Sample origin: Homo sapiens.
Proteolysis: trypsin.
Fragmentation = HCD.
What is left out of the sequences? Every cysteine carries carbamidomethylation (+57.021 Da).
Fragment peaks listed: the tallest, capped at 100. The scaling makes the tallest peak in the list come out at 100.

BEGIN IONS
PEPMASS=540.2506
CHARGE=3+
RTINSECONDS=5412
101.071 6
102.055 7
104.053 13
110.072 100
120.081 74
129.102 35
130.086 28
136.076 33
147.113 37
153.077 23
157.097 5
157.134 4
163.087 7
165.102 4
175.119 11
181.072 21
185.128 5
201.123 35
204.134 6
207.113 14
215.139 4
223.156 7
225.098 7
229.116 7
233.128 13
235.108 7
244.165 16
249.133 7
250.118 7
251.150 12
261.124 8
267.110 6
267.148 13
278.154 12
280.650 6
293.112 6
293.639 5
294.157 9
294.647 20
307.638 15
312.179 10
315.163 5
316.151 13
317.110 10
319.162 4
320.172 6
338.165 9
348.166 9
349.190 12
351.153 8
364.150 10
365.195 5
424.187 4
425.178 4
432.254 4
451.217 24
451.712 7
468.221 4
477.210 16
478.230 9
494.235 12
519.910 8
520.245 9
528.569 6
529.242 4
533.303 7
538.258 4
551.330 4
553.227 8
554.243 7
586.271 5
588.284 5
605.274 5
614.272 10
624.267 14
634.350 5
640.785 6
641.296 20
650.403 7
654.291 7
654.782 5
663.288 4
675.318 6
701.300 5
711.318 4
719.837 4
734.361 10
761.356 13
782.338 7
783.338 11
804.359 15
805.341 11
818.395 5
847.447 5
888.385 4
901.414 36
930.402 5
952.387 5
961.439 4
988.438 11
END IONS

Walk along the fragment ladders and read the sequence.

Precursor neutral mass is 1617.730 Da (m/z 540.2506, charge state 3+).

y-ion series, C-terminus onward, starting at 19.018 (water plus a proton):
y1 147.113: +128.095 = K
y2 278.154: +131.041 = M
y3 349.190: +71.036 = A
y4 478.230: +129.040 = E
y5 641.296: +163.066 = Y
y6 804.359: +163.063 = Y
y7 901.414: +97.055 = P
y8 988.438: +87.024 = S
Difference between MH+ and the last y ion: 630.30 = a gap of unknown composition

b ladder, read from the N-terminal end, beginning with a proton (1.007):
b1 181.072: +180.065 = H with the terminal +43.01
b2 294.157: +113.085 = L/I
b3 365.195: +71.038 = A
b4 494.235: +129.040 = E

From b 494.235, y 988.438 and the neutral mass: 137.07 = H

Peptide: [Carbamyl]-HLAEHSPYYEAMK | calculated mass: 1617.725 Da. The masses do not tell L from I, so that choice is not read from the ladders.

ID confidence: almost certain
Peak assignments: 147.113 y1 +K | 278.154 y2 +M | 349.190 y3 +A | 478.230 y4 +E | 641.296 y5 +Y | 804.359 y6 +Y | 901.414 y7 +P | 988.438 y8 +S | 663.288 y11^2+ +AEH | 719.837 y12^2+ +L | 181.072 b1 +[Carbamyl]-H | 294.157 b2 +L | 365.195 b3 +A | 494.235 b4 +E | 316.151 b5^2+ +H | 129.102 y1-18 | 130.086 y1-17 | 261.124 y2-17 | 624.267 y5-17 | 554.243 y9-18^2+ | 654.291 y11-18^2+ | 654.782 y11-17^2+ | 711.318 y12-17^2+ | 153.077 a1 | 157.134 int. LA-28 | 185.128 int. LA | 225.098 int. HS | 267.110 int. EH | 293.112 int. YE | 364.150 int. YEA | 424.187 int. PYY | 425.178 int. AEHS | 553.227 int. PYYE | 102.055 immonium E | 104.053 immonium M | 110.072 immonium H | 136.076 immonium Y